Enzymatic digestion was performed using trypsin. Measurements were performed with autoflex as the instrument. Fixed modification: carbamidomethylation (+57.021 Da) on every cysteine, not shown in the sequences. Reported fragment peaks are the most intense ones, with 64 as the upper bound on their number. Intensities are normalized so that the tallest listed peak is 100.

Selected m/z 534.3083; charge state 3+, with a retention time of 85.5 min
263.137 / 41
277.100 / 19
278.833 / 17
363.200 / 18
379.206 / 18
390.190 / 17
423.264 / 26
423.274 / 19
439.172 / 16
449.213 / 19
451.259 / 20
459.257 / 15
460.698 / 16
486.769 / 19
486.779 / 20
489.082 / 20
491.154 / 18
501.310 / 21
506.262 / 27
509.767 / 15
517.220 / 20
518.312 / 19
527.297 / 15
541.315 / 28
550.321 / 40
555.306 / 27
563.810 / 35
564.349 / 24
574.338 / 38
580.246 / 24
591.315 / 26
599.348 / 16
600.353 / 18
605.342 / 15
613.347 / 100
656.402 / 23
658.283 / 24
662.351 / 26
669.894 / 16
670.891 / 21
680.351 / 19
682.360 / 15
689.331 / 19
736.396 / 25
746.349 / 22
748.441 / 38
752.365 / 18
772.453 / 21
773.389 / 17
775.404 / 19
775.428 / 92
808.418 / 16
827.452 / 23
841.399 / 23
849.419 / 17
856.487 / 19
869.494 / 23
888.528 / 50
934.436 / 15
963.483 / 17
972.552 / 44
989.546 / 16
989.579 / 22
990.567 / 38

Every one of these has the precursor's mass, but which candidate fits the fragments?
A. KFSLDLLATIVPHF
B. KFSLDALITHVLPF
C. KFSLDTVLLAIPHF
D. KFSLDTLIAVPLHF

Option: B; peptide: KFSLDALITHVLPF.

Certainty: near certain, 99%
Interpreted peaks:
263.137	y2 +PF
363.200	b3 +KFS
591.315	b5 +LD
662.351	b6 +A
775.428	b7 +L
888.528	b8 +I
989.579	b9 +T
563.810	b10++ +H
613.347	b11++ +V
669.894	b12++ +L
459.257	b4-NH3
972.552	b9-NH3
486.769	b9-NH3++
555.306	b10-NH3++